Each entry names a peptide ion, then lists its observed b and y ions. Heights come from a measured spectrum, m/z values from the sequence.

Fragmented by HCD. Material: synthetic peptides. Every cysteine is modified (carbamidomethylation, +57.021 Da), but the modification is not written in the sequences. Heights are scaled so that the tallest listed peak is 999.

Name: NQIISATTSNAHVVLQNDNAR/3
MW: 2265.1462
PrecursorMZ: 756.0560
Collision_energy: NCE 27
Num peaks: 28
175.119 31 y1
243.109 999 b2
246.156 8 y2
356.193 592 b3
360.199 71 y3
469.277 73 b4
475.226 15 y4
556.309 16 b5
583.307 22 y10^2+
589.269 36 y5
627.346 14 b6
675.847 18 y12^2+
717.327 63 y6
719.363 42 y13^2+
728.394 12 b7
769.887 67 y14^2+
820.411 127 y15^2+
830.411 92 y7
855.930 99 y16^2+
899.446 405 y17^2+
929.480 148 y8
955.988 413 y18^2+
1012.530 192 y19^2+
1028.548 56 y9
1165.607 53 y10
1236.644 17 y11
1350.687 13 y12
1437.719 15 y13

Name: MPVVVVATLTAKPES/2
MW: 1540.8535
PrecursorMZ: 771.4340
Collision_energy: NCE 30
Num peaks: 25
229.101 149 b2
235.092 22 y2
328.169 999 b3
332.145 833 y3
427.237 631 b4
460.240 291 y4
526.306 488 b5
531.277 125 y5
625.374 198 b6
632.325 215 y6
654.391 16 b13^2+
696.411 107 b7
705.914 25 y14^2+
718.913 21 b14^2+
745.409 120 y7
797.459 43 b8
846.457 207 y8
917.494 370 y9
1011.591 21 b10
1016.562 377 y10
1115.631 337 y11
1210.723 14 b12
1214.699 178 y12
1313.767 75 y13
1410.820 18 y14

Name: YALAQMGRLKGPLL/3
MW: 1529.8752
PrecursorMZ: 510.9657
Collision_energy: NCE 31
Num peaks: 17
132.102 216 y1
235.108 425 b2
245.186 18 y2
342.239 68 y3
348.192 40 b3
399.260 92 y4
427.285 12 y8^2+
492.805 54 y9^2+
527.355 23 y5
556.834 216 y10^2+
592.353 613 y11^2+
648.895 999 y12^2+
684.413 559 y13^2+
891.451 11 b8
984.602 78 y9
1112.661 25 y10
1183.698 18 y11

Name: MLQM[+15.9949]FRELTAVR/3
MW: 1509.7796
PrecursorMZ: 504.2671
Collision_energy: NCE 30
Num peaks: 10
175.119 85 y1
245.132 88 b2
345.224 31 y3
422.754 41 y7^2+
446.272 68 y4
496.288 101 y8^2+
569.805 213 y9^2+
633.835 999 y10^2+
688.399 36 y6
690.377 616 y11^2+

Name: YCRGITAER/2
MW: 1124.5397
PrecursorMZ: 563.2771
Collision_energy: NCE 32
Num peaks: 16
175.119 999 y1
304.162 27 y2
324.101 155 b2
375.199 58 y3
401.730 108 y7^2+
411.700 47 b7^2+
476.246 177 y4
480.202 164 b3
481.745 64 y8^2+
537.224 24 b4
589.330 45 y5
646.352 480 y6
650.308 99 b5
751.356 112 b6
822.393 182 b7
951.435 569 b8

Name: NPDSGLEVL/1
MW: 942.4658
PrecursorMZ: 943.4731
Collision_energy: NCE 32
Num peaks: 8
212.103 681 b2
327.130 295 b3
414.162 352 b4
471.183 510 b5
584.267 632 b6
713.310 999 b7
812.378 256 b8
829.430 199 y8

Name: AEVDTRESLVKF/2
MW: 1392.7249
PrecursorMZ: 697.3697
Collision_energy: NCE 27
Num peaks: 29
166.086 25 y1
201.087 143 b2
294.181 518 y2
300.155 17 b3
393.250 66 y3
401.190 4 b7^2+
415.182 24 b4
444.707 18 b8^2+
490.282 99 y8^2+
501.249 28 b9^2+
506.334 11 y4
516.230 4 b5
547.796 17 y9^2+
550.783 19 b10^2+
593.366 18 y5
597.330 144 y10^2+
614.830 49 b11^2+
661.851 25 y11^2+
672.331 21 b6
722.408 8 y6
801.374 40 b7
878.509 10 y7
888.406 61 b8
979.557 46 y8
1001.490 337 b9
1094.584 54 y9
1100.558 999 b10
1193.652 40 y10
1228.653 22 b11